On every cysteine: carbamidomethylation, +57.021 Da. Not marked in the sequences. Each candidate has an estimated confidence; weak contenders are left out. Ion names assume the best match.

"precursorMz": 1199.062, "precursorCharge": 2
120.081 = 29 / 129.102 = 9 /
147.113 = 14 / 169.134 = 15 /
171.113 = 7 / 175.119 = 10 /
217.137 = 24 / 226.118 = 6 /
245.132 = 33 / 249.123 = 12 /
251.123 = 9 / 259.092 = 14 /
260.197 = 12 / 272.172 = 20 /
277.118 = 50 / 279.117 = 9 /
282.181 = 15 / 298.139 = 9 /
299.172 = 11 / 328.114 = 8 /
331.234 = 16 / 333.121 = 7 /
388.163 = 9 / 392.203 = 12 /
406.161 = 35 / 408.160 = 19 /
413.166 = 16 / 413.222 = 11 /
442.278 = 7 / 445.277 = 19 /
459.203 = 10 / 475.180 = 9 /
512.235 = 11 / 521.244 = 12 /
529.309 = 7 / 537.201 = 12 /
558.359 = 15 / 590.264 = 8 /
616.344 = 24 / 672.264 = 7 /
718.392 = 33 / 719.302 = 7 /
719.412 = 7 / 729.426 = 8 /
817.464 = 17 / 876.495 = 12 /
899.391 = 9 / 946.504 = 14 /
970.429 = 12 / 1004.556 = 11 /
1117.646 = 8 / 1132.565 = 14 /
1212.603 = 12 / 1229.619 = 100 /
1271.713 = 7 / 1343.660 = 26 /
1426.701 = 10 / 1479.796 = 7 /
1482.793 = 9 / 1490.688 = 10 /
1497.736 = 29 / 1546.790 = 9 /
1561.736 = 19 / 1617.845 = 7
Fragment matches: y1 (147.11), y2 (260.20), y3 (331.23), y4 (445.28), y5 (558.36), y6 (718.39), y7 (817.46), y8 (946.50), y10 (1132.57), y11 (1229.62), y12 (1343.66), y13 (1490.69), y14 (1561.74), b2 (245.13), b3 (392.20), b4 (521.24), y1-H2O (129.10), y11-NH3 (1212.60), y13-CH4SO (1426.70), y14-CH4SO (1497.74), b6-H2O (719.30), a2 (217.14), internal VA (171.11), internal FE-CO (249.12), internal MF-CO (251.12), internal EE (259.09), internal FE (277.12), internal MF (279.12), internal LNA (299.17), internal AM[+15.9949]N (333.12), internal CLN (388.16), internal FEE (406.16), internal MFE (408.16), internal PGEE (413.17), internal CLNA (459.20), internal PGEEV (512.24), internal MFEE (537.20), internal PGEEVC (672.26), imm. F (120.08)
Match: LMFEESVAM[+15.9949]NPGEEVCLNALK (confidence 0.99)
Mods: oxidation on M9
Monoisotopic mass: 2396.1062 Da
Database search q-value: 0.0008

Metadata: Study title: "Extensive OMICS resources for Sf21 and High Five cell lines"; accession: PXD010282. Species in the dataset: Spodoptera frugiperda and Trichoplusia ni. Recorded for this sample: strain: Sf21; material: cells; extract: tryptic peptides, high pH reversed-phase prefractionated; method: MaxQuant Andromeda peak list, HCD FTMS. Enzyme used for proteolysis: trypsin. Fragment m/z values are singly charged equivalents where a charge could be assigned, and as recorded otherwise.